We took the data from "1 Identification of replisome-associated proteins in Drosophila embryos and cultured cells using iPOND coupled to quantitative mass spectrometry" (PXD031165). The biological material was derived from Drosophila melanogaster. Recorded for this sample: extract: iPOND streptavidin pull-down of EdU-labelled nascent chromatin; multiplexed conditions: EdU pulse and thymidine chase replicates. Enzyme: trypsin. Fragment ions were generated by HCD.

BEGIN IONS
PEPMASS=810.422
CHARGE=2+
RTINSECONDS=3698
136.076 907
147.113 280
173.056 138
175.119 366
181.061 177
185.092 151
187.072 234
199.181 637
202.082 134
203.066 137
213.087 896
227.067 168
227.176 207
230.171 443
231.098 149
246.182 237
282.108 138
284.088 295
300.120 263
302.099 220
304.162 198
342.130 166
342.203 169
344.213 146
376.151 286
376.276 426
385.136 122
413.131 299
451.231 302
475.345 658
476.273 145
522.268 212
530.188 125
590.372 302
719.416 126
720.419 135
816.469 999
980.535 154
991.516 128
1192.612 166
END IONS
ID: LLDSPDYPEDVK[+229.1629]
Conf.: secure
Mods: a TMT 6/10/11-plex tag on K12
Formula: C70[13C]4H115N14[15N]O25
Theoretical neutral mass: 1618.8293 Da
Cleavages seen: 7 of 11
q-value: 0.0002
From protein: alanine transaminase (Alat, Q9VYD9)
Position in protein: 174-185
Measured neutral mass: 1618.829 Da
Order taken from the database: S4-Y7
Explained peaks:
- y1, 376.28
- y2, 475.35
- y3, 590.37
- y4, 719.42
- y5, 816.47
- b2, 227.18
- b3, 342.20
- a2, 199.18
- internal DSP-H2O, 282.11
- internal DSP, 300.12
- internal PED, 342.13
- internal PDY, 376.15
- immonium Y, 136.08
- tag ion, 230.17